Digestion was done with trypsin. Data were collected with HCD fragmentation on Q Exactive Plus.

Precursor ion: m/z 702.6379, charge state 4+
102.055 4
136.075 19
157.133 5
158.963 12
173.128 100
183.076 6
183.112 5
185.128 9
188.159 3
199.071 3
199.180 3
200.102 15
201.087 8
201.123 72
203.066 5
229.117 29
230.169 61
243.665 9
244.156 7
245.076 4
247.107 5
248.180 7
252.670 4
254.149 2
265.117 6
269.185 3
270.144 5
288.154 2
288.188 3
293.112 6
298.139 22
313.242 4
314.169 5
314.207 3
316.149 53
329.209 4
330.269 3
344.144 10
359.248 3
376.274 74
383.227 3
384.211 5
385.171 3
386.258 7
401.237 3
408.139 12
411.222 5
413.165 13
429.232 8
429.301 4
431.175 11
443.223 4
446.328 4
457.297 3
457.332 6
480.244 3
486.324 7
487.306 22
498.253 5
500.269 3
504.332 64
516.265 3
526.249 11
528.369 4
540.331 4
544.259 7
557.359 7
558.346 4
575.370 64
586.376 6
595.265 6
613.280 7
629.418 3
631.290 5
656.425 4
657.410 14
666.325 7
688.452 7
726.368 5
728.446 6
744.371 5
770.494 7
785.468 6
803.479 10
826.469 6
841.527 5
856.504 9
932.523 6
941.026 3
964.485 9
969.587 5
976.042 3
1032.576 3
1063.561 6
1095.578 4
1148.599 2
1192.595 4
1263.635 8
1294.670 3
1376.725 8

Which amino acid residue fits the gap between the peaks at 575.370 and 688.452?
Peak-to-peak difference 113.082; matches leucine or isoleucine (L/I), residue mass 113.084.

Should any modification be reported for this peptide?
Yes, list a TMT 6/10/11-plex tag on K12 and a TMT 6/10/11-plex tag on K21.

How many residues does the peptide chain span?
Peptide length = 21 residues.

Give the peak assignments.
- 376.274: y_1
- 504.332: y_2
- 252.670: y_2^2
- 575.370: y_3
- 288.188: y_3^2
- 688.452: y_4
- 803.479: y_5
- 932.523: y_6
- 1095.578: y_7
- 1294.670: y_9
- 826.469: y_10^2
- 976.042: y_13^2
- 1032.576: y_14^2
- 201.123: b_2
- 316.149: b_3
- 429.232: b_4
- 544.259: b_5
- 631.290: b_6
- 744.371: b_7
- 359.248: y_1-NH3
- 486.324: y_2-H2O
- 487.306: y_2-NH3
- 244.156: y_2-NH3^2
- 557.359: y_3-H2O
- 558.346: y_3-NH3
- 785.468: y_5-H2O
- 183.112: b_2-H2O
- 298.139: b_3-H2O
- 411.222: b_4-H2O
- 526.249: b_5-H2O
- 613.280: b_6-H2O
- 726.368: b_7-H2O
- 173.128: a_2
- 288.154: a_3
- 401.237: a_4
- 516.265: a_5
- 157.133: int(IA-CO)
- 183.076: int(AE-H2O)
- 185.128: int(IA)
- 200.102: int(AQ)
- 201.087: int(AE)
- 203.066: int(DS)
- 229.117: int(LD)
- 245.076: int(ED)
- 265.117: int(YE-CO)
- 293.112: int(YE)
- 314.169: int(IAE)
- 314.207: int(SII)
- 344.144: int(DLD)
- 408.139: int(YED)
- 429.301: int(K[TMT6plex]A)
- 431.175: int(DLDS)
- 457.332: int(VK[TMT6plex])
- 528.369: int(VK[TMT6plex]A)
- 586.376: int(EVK[TMT6plex])
- 656.425: int(VK[TMT6plex]AQ)
- 657.410: int(AEVK[TMT6plex])
- 102.055: immonium E
- 136.075: immonium Y
- 230.169: intact tag

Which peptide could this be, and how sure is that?
SLDLDSIIAEVK[TMT6plex]AQYEDIAQK[TMT6plex]
Estimated probability: 99%

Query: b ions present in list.
b2, b3, b4, b5, b6 and b7.